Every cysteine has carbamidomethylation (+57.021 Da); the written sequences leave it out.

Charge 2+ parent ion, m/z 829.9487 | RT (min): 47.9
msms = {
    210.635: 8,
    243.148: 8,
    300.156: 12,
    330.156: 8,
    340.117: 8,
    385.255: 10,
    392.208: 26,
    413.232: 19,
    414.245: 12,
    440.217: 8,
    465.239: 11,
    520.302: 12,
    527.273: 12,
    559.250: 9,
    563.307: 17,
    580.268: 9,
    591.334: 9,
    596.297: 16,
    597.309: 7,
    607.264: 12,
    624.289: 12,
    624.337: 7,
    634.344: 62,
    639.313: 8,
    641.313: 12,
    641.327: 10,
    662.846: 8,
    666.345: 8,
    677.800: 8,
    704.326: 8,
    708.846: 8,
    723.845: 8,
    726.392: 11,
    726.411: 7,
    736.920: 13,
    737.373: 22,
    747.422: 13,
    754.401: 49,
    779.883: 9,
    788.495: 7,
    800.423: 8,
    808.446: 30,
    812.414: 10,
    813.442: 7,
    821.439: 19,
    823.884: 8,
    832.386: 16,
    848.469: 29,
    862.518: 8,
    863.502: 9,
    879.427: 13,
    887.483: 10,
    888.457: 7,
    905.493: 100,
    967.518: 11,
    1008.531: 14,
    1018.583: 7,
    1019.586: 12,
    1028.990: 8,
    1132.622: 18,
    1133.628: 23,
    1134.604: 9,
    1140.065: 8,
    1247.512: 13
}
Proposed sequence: ADLINNLGTIAK[Carbamyl]SGTK
ID confidence: good
Alternatives: -
Error: -10.3 ppm
Share of listed intensity explained: 54%
Precursor neutral mass: 1657.883 Da
Order taken from the database: A1-D2, S13-K16
Interpreted peaks: y(9) (905.49), y(6) (634.34), b(7) (754.40), y(8) (848.47), y(4) (392.21), y(11) 13C (1133.63), b(7)-NH3 (737.37), b(4) (413.23), precursor-NH3++ (821.44), y(11) (1132.62), y(5) (563.31), b(10)-NH3 (1008.53), y(7) (747.42), y(14)++ (736.92), b(3) (300.16), b(5) (527.27), b(6)-NH3 (624.29), y(9)-H2O (887.48), b(6) (641.33), y(10) (1018.58), y(9)-NH3 (888.46)

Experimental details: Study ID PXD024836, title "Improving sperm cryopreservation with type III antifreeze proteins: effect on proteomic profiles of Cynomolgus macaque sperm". Conditions of this sample: organism: Macaca fascicularis; material: sperm. Cleavage enzyme: trypsin. Instrument for these spectra: timsTOF Pro.